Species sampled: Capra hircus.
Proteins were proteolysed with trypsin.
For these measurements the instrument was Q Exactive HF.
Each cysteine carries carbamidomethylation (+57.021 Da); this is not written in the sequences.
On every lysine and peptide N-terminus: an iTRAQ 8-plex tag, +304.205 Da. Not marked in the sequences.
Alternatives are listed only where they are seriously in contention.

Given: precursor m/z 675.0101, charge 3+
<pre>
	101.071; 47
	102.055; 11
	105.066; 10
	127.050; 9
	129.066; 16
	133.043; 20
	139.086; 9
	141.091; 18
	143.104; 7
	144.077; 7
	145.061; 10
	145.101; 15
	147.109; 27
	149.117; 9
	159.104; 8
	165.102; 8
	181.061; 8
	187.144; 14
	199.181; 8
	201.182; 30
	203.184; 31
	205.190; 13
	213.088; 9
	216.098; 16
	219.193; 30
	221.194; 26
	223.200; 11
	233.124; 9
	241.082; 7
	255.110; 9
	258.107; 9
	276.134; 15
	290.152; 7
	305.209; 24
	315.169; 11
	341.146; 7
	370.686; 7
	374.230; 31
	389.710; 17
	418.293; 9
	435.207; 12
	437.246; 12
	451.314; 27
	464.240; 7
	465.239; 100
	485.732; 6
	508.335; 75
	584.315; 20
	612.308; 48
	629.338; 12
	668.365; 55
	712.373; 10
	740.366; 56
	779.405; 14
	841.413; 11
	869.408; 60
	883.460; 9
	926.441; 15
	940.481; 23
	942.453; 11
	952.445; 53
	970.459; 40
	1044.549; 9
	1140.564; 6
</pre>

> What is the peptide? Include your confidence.
CFQETIGSQCGK (prob. 99%)

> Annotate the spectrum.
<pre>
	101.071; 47 Imm-Q
	102.055; 11 Imm-E
	105.066; 10 n/a
	127.050; 9 internal GS-H2O
	129.066; 16 n/a
	133.043; 20 Imm-C(cam)
	139.086; 9 n/a
	141.091; 18 n/a
	143.104; 7 n/a
	144.077; 7 n/a
	145.061; 10 internal GS
	145.101; 15 n/a
	147.109; 27 n/a
	149.117; 9 n/a
	159.104; 8 n/a
	165.102; 8 n/a
	181.061; 8 n/a
	187.144; 14 n/a
	199.181; 8 n/a
	201.182; 30 n/a
	203.184; 31 n/a
	205.190; 13 n/a
	213.088; 9 n/a
	216.098; 16 internal SQ
	219.193; 30 n/a
	221.194; 26 n/a
	223.200; 11 n/a
	233.124; 9 n/a
	241.082; 7 n/a
	255.110; 9 n/a
	258.107; 9 internal QE
	276.134; 15 internal FQ
	290.152; 7 n/a
	305.209; 24 cleaved tag
	315.169; 11 n/a
	341.146; 7 n/a
	370.686; 7 n/a
	374.230; 31 n/a
	389.710; 17 n/a
	418.293; 9 n/a
	435.207; 12 n/a
	437.246; 12 a1
	451.314; 27 y1
	464.240; 7 n/a
	465.239; 100 b1
	485.732; 6 n/a
	508.335; 75 y2
	584.315; 20 a2
	612.308; 48 b2
	629.338; 12 n/a
	668.365; 55 y3
	712.373; 10 a3
	740.366; 56 b3
	779.405; 14 y4-NH3
	841.413; 11 a4
	869.408; 60 b4
	883.460; 9 y5
	926.441; 15 n/a
	940.481; 23 y6
	942.453; 11 n/a
	952.445; 53 b5-H2O
	970.459; 40 b5
	1044.549; 9 n/a
	1140.564; 6 b7
</pre>

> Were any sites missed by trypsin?
No, none.

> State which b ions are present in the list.
b1, b2, b3, b4, b5 and b7.

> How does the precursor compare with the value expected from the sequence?
The computed m/z is 675.0114; the error is therefore -1.9 ppm.